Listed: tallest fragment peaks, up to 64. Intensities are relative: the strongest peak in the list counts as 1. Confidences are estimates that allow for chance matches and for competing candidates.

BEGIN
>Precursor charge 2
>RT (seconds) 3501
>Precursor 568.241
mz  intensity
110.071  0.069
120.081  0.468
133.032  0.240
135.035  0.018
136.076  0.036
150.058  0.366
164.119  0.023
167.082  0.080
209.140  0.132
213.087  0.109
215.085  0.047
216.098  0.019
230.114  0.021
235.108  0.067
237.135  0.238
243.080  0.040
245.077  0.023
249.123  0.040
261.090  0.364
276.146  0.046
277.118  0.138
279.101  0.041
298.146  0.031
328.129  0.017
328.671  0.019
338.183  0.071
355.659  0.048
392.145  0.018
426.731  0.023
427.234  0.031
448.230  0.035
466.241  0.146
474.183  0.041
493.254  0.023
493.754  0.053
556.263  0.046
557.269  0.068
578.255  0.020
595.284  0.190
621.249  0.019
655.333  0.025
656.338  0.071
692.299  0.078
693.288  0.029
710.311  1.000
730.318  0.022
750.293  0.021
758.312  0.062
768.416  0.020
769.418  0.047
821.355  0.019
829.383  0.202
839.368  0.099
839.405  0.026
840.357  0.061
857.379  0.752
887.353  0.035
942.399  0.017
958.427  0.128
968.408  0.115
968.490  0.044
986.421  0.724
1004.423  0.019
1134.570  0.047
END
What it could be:
1. HVTQEDFEM (confidence 99%)
Modifications: none
Formula: C48H70N12O18S
Theoretical neutral mass: 1134.4652 Da
Share of listed intensity explained: 76%
Bond coverage: 7 of 8
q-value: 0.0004
Protein's organism: Homo sapiens
Measured neutral mass: 1134.467 Da
Peak annotations:
150.058 → y1
279.101 → y2
237.135 → b2
338.183 → b3
466.241 → b4
595.284 → b5
298.146 → b5^2
710.311 → b6
355.659 → b6^2
857.379 → b7
986.421 → b8
261.090 → y2-H2O
448.230 → b4-H2O
578.255 → b5-NH3
692.299 → b6-H2O
693.288 → b6-NH3
839.368 → b7-H2O
840.357 → b7-NH3
968.408 → b8-H2O
209.140 → a2
958.427 → a8
230.114 → internal TQ
245.077 → internal ED
249.123 → internal FE-CO
277.118 → internal FE
392.145 → internal EDF
474.183 → internal TQED
110.071 → imm. H
120.081 → imm. F
Apparently also in the isolation window: RFDHVITNM (2+), giving b4 556.263, b5 655.333, b6 768.416, y7 829.383

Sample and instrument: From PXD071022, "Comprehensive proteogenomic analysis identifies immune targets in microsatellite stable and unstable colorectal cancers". Origin (species): Homo sapiens. The sample: material: primary tumor tissue (rectum); clinical group: rectum adenocarcinoma; extract: HLA class I peptides (W6/32 immunoprecipitation). The workflow contained no protease digestion step. The instrument in this experiment was Orbitrap Ascend.